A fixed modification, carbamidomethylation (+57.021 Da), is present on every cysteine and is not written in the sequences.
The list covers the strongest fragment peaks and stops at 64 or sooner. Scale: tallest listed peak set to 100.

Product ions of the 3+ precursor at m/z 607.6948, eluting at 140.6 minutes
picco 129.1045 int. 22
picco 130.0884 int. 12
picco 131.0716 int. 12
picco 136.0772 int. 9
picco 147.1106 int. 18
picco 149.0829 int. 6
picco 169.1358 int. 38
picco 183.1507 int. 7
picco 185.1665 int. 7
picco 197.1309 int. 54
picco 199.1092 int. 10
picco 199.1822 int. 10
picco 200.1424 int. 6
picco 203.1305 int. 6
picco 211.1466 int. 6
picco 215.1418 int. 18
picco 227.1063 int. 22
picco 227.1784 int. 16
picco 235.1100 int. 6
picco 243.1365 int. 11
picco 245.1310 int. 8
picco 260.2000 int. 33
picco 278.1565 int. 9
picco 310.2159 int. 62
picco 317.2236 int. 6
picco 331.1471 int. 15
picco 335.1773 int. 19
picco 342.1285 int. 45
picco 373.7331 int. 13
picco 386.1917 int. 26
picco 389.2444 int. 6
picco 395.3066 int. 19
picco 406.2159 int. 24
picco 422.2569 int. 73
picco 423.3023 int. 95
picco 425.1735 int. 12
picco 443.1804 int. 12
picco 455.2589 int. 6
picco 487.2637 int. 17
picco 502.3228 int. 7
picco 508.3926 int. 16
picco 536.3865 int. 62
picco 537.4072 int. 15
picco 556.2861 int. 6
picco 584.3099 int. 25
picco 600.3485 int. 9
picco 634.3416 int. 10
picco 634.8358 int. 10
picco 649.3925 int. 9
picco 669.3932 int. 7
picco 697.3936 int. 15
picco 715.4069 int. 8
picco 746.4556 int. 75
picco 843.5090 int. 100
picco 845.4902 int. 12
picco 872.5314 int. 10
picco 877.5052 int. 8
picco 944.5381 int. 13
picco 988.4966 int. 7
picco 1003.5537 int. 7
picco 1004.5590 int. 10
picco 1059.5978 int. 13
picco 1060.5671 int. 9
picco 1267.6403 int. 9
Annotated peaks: y7 at 843.5090 | b4 at 423.3023 | y6 at 746.4556 | y7^2+ at 422.2569 | b3 at 310.2159 | b5 at 536.3865 | b2 at 197.1309 | a2 at 169.1358 | y2 at 260.2000 | internal PPFLE at 584.3099 | y1-H2O at 129.1045 | internal PE at 227.1063 | a4 at 395.3066 | y1 at 147.1106 | internal LE-CO at 215.1418 | internal PFLE at 487.2637 | internal IL at 227.1784 | a5 at 508.3926 | y9 at 1059.5978 | y6^2+ at 373.7331 | internal PEDT at 443.1804 | y1-NH3 at 130.0884 | internal LE at 243.1365 | internal TP at 199.1092 | internal IL-CO at 199.1822 | y11-NH3^2+ at 634.8358 | y11-H2O^2+ at 634.3416 | internal PFLEL at 600.3485 | y5 at 649.3925 | b8 at 877.5052 | internal PF at 245.1310 | y4 at 502.3228 | internal LP-CO at 183.1507 | internal LP at 211.1466 | y3 at 389.2444
Proposed peptide: PVILLPEDTPPFLELK, firm
Modifications: none | Explained intensity: 73% | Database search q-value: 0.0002 | Protein: DNA mismatch repair protein Msh6 (MSH6, P52701) | Location: 1077-1092 | Organism: Homo sapiens | Precursor neutral mass: 1820.063 Da | Order not fixed by the main ion series: P1-V2, P6-E7

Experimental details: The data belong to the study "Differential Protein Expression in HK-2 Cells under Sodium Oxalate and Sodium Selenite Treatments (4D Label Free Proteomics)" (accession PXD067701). The analysed material came from Homo sapiens. The digest was prepared with trypsin. Data were collected with HCD fragmentation on Q Exactive.